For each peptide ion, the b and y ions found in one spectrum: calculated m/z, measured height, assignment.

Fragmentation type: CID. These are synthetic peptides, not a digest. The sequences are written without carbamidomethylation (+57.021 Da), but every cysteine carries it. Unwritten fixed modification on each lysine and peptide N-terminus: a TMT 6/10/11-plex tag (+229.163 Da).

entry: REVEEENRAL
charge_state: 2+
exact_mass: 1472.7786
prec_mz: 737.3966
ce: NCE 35
MZ: [359.240,386.271,436.737,473.283,501.259,515.314,558.280,602.326,614.382,636.331,671.849,731.368,743.425,860.411,872.468,959.479,1001.510,1088.522,1115.553]
height: [40,200,40,849,30,110,100,410,190,999,629,250,330,60,440,200,719,300,90]
annotation: ["y3","b1","b5²⁺","y4","b6²⁺","b2","b7²⁺","y5","b3","b8²⁺","b9²⁺","y6","b4","y7","b5","y8","b6","y9","b7"]

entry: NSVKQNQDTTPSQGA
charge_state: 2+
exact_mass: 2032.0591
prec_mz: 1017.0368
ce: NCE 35
MZ: [344.213,362.167,431.245,459.220,530.314,560.267,629.369,661.315,686.883,737.407,752.384,776.342,787.931,836.457,879.973,887.571,904.401,944.002,972.513,1129.673,1146.502,1257.732,1372.759,1473.806,1503.760,1574.854,1602.828,1689.860,1758.939]
height: [30,20,30,310,40,60,80,30,999,250,30,10,829,50,220,160,50,609,230,100,20,130,370,130,70,569,20,30,10]
annotation: ["b1","y4","b2","y5","b3","y6","b7²⁺","y7","b8²⁺","b9²⁺","y12²⁺","y8","b10²⁺","b11²⁺","b12²⁺","b4","y9","b13²⁺","b14²⁺","b6","y11","b7","b8","b9","y12","b10","y13","y14","b12"]

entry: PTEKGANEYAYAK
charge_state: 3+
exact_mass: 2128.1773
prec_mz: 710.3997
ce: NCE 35
MZ: [376.276,428.271,447.313,457.789,486.300,487.263,521.818,544.285,557.313,578.840,579.803,608.314,610.376,643.361,681.413,724.893,760.411,786.943,841.943,844.477,851.464,877.462,901.988,914.571,971.593,973.519,1042.630,1087.562,1156.673,1158.599,1215.621,1285.715,1448.779,1519.816,1682.879]
height: [290,50,350,150,90,40,210,10,210,569,60,20,569,999,609,779,719,240,509,480,70,290,90,30,20,110,20,100,10,40,70,30,20,30,10]
annotation: ["y1","b2","y2","b4²⁺","b5²⁺","y6²⁺","b6²⁺","y7²⁺","b3","b7²⁺","y8²⁺","y9²⁺","y3","b8²⁺","y4","b9²⁺","b10²⁺","y10²⁺","b11²⁺","y5","y11²⁺","b12²⁺","y12²⁺","b4","b5","y6","b6","y7","b7","y8","y9","b8","b9","b10","b11"]

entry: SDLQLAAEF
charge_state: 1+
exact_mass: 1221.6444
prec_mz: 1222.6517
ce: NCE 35
MZ: [432.229,545.313,673.372,786.456,857.493,928.530,1057.573]
height: [150,70,350,400,599,509,999]
annotation: ["b2","b3","b4","b5","b6","b7","b8"]

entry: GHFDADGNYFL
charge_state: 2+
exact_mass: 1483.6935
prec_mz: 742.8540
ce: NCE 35
MZ: [279.170,424.251,436.709,465.219,522.241,571.319,603.773,677.307,686.346,757.383,872.410,929.431,1043.474,1206.538]
height: [20,10,30,20,330,20,999,240,40,30,70,20,60,50]
annotation: ["y2","b2","b6²⁺","b7²⁺","b8²⁺","b3","b9²⁺","b10²⁺","b4","b5","b6","b7","b8","b9"]

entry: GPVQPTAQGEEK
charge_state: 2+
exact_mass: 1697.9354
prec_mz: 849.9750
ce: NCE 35
MZ: [287.192,376.276,384.244,483.313,505.318,544.793,611.371,634.361,691.382,706.883,708.424,809.472,819.441,880.509,890.478,991.526,1008.568,1065.589,1088.578,1194.632,1216.637,1315.706,1323.674,1412.758]
height: [60,130,20,170,150,10,619,30,200,30,10,80,90,70,110,50,110,30,999,130,60,20,120,100]
annotation: ["b1","y1","b2","b3","y2","y8²⁺","b4","y3","y4","y11²⁺","b5","b6","y5","b7","y6","y7","b8","b9","y8","b10","y9","y10","b11","y11"]

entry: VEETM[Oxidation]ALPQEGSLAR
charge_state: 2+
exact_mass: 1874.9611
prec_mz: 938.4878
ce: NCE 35
MZ: [458.281,503.294,587.324,857.448,906.444,970.532,1019.528,1041.569,1289.652]
height: [10,20,20,70,999,10,50,10,10]
annotation: ["b2","y5","b3","y8","b6","y9","b7","y10","y12"]

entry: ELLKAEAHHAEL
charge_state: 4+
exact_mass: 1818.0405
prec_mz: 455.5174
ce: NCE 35
MZ: [339.172,439.212,472.297,487.619,496.629,507.342,520.308,563.323,571.863,606.299,607.381,617.841,675.911,677.337]
height: [30,40,150,20,100,50,70,999,110,10,20,20,40,30]
annotation: ["y6²⁺","y8²⁺","b2","y11³⁺","b9³⁺","b5²⁺","b10³⁺","b11³⁺","b6²⁺","y5","b7²⁺","y9²⁺","b8²⁺","y6"]

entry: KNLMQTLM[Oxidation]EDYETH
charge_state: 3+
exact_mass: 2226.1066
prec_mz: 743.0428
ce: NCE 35
MZ: [257.124,407.781,473.301,537.331,549.230,587.428,644.397,664.257,701.471,707.287,717.914,782.436,793.300,839.949,921.481,940.335,945.596,986.002,1036.526,1073.654]
height: [100,100,150,200,200,200,400,50,100,100,200,200,50,999,300,100,100,999,849,50]
annotation: ["y2","b3²⁺","b4²⁺","b5²⁺","y4","b1","b7²⁺","y5","b2","y11²⁺","b8²⁺","b9²⁺","y6","b10²⁺","b11²⁺","y7","b4","b12²⁺","b13²⁺","b5"]

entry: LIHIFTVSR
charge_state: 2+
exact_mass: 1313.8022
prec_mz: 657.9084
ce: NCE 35
MZ: [231.637,343.254,353.744,427.279,430.243,456.338,462.267,477.802,486.785,527.337,570.853,593.397,609.336,706.481,722.420,853.550,859.478,954.597,972.562,1053.666,1140.698]
height: [48,761,238,95,95,714,95,143,48,190,95,809,476,380,428,190,999,95,856,48,143]
annotation: ["y4²⁺","b1","b4²⁺","b5²⁺","y7²⁺","b2","y4","b6²⁺","y8²⁺","b7²⁺","b8²⁺","b3","y5","b4","y6","b5","y7","b6","y8","b7","b8"]

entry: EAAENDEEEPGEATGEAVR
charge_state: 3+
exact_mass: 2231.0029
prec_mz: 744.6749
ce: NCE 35
MZ: [274.187,316.672,345.224,359.213,430.250,445.222,474.267,493.749,501.287,531.289,558.270,622.791,630.330,632.336,687.313,703.373,801.848,832.416,859.399,866.369,889.437,901.887,937.406,986.490,988.442,1115.533,1117.485,1246.527,1529.644]
height: [35,24,94,141,153,35,94,999,141,212,176,82,223,188,82,270,35,47,71,12,47,35,35,552,212,47,141,635,12]
annotation: ["y2","y6²⁺","y3","b1","b2","y9²⁺","y4","y10²⁺","b3","y5","y11²⁺","y12²⁺","b4","y6","y13²⁺","y7","y15²⁺","y8","b6","y16²⁺","y9","y17²⁺","y18²⁺","y10","b7","y11","b8","b9","b12"]

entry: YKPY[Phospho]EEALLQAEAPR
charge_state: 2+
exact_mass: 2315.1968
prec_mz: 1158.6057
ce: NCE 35
MZ: [343.209,393.234,472.251,543.289,671.347,710.352,750.491,766.894,783.864,784.431,823.436,847.544,887.465,897.515,922.984,962.493,968.552,987.505,1023.023,1071.550,1090.574,1097.595,1219.616,1226.638,1348.659,1419.696,1469.667,1532.780,1566.720,1645.864,1773.923,1844.960,1923.978,1974.003]
height: [50,60,20,70,80,40,919,60,20,140,30,30,60,70,70,350,190,30,40,60,20,120,50,20,100,50,100,90,999,80,60,30,50,110]
annotation: ["y3","b1","y4","y5","y6","b7²⁺","b2","b8²⁺","y13²⁺","y7","b9²⁺","b3","b10²⁺","y8","b11²⁺","y14²⁺","y9","b12²⁺","b13²⁺","b14²⁺","b4","y10","b5","y11","b6","b7","y12","b8","y13","b9","b10","b11","y14","b12"]

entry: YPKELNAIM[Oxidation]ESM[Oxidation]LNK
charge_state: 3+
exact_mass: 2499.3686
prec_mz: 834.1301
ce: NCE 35
MZ: [376.276,393.234,488.797,490.319,602.361,603.403,637.879,694.421,750.438,767.939,875.976,949.494,966.513,1006.052,1054.578,1113.548]
height: [400,200,400,599,400,599,799,999,200,799,599,400,200,400,400,200]
annotation: ["y1","b1","b4²⁺","y2","b6²⁺","y3","b7²⁺","b8²⁺","y4","b9²⁺","b11²⁺","b12²⁺","y6","y13²⁺","y14²⁺","y7"]